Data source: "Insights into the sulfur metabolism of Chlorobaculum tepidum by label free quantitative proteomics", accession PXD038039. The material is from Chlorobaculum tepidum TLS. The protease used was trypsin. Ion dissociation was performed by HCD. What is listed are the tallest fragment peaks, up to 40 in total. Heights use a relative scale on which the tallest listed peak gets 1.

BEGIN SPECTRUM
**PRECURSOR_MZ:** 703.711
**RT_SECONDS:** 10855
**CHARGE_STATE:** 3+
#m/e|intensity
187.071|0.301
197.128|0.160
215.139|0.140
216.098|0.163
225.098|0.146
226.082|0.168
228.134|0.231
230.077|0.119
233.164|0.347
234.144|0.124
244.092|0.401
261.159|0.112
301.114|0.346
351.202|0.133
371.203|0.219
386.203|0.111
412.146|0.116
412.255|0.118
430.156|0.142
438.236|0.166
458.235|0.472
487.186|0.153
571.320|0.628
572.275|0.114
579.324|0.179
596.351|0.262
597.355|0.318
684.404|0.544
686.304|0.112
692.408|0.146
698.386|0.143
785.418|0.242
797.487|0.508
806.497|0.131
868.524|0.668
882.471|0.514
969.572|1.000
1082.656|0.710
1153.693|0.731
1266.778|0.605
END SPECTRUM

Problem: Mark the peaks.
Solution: {"234.144": "y2", "371.203": "y3", "458.235": "y4", "571.320": "y5", "684.404": "y6", "797.487": "y7", "868.524": "y8", "969.572": "y9", "1082.656": "y10", "1153.693": "y11", "1266.778": "y12", "187.071": "b2", "301.114": "b3", "430.156": "b4", "412.146": "b4-H2O", "197.128": "internal LT-H2O", "215.139": "internal LT", "216.098": "internal NE-CO", "225.098": "internal SH", "226.082": "internal NE-H2O", "228.134": "internal GGI", "230.077": "internal DN", "244.092": "internal NE"}

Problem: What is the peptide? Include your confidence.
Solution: ADNEGEGGILALTALIISHSK, high

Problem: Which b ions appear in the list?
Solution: b2, b3 and b4.